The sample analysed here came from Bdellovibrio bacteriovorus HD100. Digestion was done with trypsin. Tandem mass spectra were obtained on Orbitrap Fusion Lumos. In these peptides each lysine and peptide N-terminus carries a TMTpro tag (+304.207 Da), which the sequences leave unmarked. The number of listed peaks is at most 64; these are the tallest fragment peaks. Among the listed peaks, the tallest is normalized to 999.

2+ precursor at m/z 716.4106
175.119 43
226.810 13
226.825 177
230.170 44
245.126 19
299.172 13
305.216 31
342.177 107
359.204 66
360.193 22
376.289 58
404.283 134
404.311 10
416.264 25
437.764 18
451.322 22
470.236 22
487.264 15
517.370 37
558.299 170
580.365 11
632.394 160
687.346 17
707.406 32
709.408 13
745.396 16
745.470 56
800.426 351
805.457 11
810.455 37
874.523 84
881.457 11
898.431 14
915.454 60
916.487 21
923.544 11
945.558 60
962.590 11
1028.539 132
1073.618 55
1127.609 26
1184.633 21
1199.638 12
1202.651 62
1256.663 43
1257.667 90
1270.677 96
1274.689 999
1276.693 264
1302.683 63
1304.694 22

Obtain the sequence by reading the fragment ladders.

The precursor has m/z 716.4106 and charge 2+, which gives a neutral mass of 1430.807 Da.

With water plus a proton (19.018) as the starting point, the y ladder from the C-terminus reads:
y1 175.119: +156.101 = R
y3 359.204: +184.085 = a gap that could be P + S
y4 487.264: +128.060 = Q
y5 558.299: +71.035 = A
y6 687.346: +129.047 = E
y7 800.426: +113.080 = L/I
y8 915.454: +115.028 = D
y9 1028.539: +113.085 = L/I
Step from the final y ion to the whole peptide (MH+): 403.27 = V with the terminal +304.21

Stepping through the b ions from the N-terminus, beginning from a proton (1.007):
b1 404.283: +403.276 = V with the terminal +304.21
b2 517.370: +113.087 = L/I
b3 632.394: +115.024 = D
b5 874.523: +242.129 = a gap that could be E + L/I
b6 945.558: +71.035 = A
b7 1073.618: +128.060 = Q
Mass difference, last b ion to MH+ minus H2O: 340.19 = residues not identified by this step

Putting the steps together: VLDLEAQ[gap 184.085]R. This is not a full sequence. Each L may be isoleucine.

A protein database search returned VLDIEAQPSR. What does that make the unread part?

PS accounts for the 184.085 gap (calc. 184.085).
The whole peptide comes to 1430.805 Da, against 1430.807 measured.

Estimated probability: 99%
Matched peaks:
800.426: y7
558.299: y5
632.394: b3
404.283: b1
1028.539: y9
342.177: y3-NH3
874.523: b5
359.204: y3
945.558: b6
915.454: y8
376.289: a1
1073.618: b7
175.119: y1
517.370: b2
707.406: p-H2O 2+
305.216: whole tag
470.236: y4-NH3
245.126: y2-NH3
687.346: y6
487.264: y4
898.431: y8-NH3